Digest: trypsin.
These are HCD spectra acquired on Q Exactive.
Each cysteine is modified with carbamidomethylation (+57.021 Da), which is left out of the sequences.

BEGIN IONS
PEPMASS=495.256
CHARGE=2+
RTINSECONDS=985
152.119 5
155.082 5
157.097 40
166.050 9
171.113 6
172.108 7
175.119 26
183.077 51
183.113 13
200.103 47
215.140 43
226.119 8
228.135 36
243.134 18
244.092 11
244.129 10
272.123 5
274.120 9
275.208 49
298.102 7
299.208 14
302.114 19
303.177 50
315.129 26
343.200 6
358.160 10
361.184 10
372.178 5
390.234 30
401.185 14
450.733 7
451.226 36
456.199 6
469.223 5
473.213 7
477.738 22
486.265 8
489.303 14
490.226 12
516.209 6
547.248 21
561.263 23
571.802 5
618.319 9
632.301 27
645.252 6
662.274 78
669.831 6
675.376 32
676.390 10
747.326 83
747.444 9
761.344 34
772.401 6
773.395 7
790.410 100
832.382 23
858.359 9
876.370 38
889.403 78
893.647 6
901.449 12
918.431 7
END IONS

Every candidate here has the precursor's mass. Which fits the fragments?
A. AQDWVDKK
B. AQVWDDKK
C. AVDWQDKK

AQDWVDKK, candidate A. Matching b and y ions: 7 for A, 4 for B and 3 for C.

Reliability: confident
Marked peaks:
275.208 y2
390.234 y3
489.303 y4
675.376 y5
790.410 y6
200.103 b2
315.129 b3
772.401 y6-H2O
901.449 y7-NH3
450.733 y7-H2O^2+
451.226 y7-NH3^2+
183.077 b2-NH3
298.102 b3-NH3
172.108 a2
343.200 internal VDK
401.185 internal DWV
516.209 internal DWVD
Further peaks fit a co-eluting peptide: VGAVDEDQR [z=2] - b2 157.097, y1 175.119, b3 228.135, y2 303.177, y4 547.248, y5 662.274, y6 761.344, y7 832.382, y8 889.403